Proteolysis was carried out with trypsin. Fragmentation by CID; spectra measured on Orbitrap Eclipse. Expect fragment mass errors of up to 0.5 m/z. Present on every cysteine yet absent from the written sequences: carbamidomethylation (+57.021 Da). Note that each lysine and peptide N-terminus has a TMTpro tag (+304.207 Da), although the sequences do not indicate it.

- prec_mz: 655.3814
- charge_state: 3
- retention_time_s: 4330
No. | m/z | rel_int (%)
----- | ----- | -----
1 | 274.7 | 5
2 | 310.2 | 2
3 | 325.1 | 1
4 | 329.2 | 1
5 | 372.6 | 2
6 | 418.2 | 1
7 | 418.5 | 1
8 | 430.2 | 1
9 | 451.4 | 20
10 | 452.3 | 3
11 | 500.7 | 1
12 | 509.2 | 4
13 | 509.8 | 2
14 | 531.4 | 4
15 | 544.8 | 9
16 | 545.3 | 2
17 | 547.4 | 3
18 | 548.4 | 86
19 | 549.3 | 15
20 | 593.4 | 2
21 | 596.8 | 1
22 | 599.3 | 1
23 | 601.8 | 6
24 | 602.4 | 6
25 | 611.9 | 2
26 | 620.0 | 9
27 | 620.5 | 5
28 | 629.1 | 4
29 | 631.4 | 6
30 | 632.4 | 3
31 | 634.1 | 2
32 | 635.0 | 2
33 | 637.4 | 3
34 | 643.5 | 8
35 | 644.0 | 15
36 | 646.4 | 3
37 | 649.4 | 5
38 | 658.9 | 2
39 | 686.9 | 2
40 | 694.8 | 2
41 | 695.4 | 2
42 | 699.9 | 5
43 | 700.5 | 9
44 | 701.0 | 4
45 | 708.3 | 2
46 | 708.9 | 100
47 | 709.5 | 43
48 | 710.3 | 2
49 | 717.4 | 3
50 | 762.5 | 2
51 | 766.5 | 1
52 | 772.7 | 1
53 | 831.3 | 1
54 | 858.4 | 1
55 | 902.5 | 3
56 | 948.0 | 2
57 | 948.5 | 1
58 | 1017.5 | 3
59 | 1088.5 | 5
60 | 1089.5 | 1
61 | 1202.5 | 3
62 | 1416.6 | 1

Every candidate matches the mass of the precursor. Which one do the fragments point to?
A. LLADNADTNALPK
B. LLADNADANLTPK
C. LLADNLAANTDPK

Answer: B, LLADNADANLTPK. Matched b and y fragment ions: 12 for A, 17 for B and 9 for C.

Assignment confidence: 99%
Peak annotations: 708.9 b11++ | 548.4 y2 | 451.4 y1 | 549.3 y2 isotope | 544.8 b8++ | 602.4 b3 | 631.4 y3-H2O | 601.8 b9++ | 699.9 b11-H2O++ | 274.7 y2++ | 1088.5 b8 | 509.2 b7++ | 902.5 b6 | 452.3 y1 isotope | 1202.5 b9 | 1017.5 b7 | 762.5 y4 | 1089.5 b8 isotope